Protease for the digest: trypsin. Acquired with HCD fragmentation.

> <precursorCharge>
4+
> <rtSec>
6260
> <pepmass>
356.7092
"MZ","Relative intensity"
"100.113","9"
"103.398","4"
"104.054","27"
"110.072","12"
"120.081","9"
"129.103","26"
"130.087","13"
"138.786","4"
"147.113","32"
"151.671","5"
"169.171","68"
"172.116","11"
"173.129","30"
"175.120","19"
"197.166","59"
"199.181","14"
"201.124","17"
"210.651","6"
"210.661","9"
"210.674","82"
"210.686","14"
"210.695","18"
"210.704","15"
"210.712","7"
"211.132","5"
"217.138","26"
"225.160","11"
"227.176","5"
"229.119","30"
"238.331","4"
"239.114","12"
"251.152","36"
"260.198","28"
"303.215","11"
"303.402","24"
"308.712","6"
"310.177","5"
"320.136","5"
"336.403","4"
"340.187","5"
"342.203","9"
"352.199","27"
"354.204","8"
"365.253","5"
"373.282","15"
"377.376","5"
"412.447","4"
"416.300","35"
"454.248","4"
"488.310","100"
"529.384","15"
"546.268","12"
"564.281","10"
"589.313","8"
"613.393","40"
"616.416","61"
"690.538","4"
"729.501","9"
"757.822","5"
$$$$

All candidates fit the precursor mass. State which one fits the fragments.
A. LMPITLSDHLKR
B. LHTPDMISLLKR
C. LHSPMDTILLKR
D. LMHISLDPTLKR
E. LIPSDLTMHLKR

B fits best. Tally of matched b and y ions: 3 for A, 11 for B, 5 for C, 4 for D and 4 for E.

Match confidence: confident
Interpreted peaks: 616.416 is y(5); 251.152 is b(2); 416.300 is y(3); 352.199 is b(3); 104.054 is M immonium; 175.120 is y(1); 529.384 is y(4); 110.072 is H immonium; 546.268 is b(5)-H2O; 303.215 is y(2); 564.281 is b(5); 729.501 is y(6); 308.712 is y(5)^2; 365.253 is y(6)^2